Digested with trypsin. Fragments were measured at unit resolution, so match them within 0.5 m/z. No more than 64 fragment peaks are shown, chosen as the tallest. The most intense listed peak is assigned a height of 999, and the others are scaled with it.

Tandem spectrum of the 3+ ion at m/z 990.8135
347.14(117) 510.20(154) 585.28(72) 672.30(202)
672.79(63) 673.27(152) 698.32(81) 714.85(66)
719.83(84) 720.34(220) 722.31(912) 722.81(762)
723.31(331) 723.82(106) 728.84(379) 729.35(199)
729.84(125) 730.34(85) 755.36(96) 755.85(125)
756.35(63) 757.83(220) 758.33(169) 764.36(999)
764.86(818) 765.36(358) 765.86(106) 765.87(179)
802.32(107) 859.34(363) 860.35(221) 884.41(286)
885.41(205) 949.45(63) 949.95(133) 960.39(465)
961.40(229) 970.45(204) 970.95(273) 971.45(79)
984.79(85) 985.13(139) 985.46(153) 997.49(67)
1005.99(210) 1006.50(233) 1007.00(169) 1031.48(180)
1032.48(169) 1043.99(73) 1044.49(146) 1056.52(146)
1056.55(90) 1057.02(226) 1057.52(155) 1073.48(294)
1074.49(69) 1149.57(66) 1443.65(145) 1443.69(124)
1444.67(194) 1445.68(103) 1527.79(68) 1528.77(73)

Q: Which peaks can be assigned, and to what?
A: y3 = 347.14 | y4 = 510.20 | y5 = 673.27 | y6 = 802.32 | y7 = 859.34 | y8 = 960.39 | y9 = 1073.48 | y12 = 1443.65 | y12^2+ = 722.31 | y13^2+ = 757.83 | y17^2+ = 970.95 | y18^2+ = 1044.49 | b5 = 585.28 | b6 = 698.32 | b7 = 884.41 | b8 = 1031.48 | b11^2+ = 672.30 | b12^2+ = 728.84 | b13 = 1527.79 | b13^2+ = 764.36 | b16^2+ = 949.95 | b17^2+ = 1006.50 | b18^2+ = 1057.02 | b20^2+ = 1149.57 | b12-18^2+ = 719.83 | b13-18^2+ = 755.36 | p-18^3+ = 985.13 | y7 iso1 = 860.35 | b7 iso1 = 885.41 | y8 iso1 = 961.40 | y9 iso1 = 1074.49 | b13 iso1 = 1528.77

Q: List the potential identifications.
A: SDERPLWFPNTLAPSWLTGEYYGDR, 99%

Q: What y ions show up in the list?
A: y3, y4, y5, y6, y7, y8, y9, y12, y13, y17 and y18.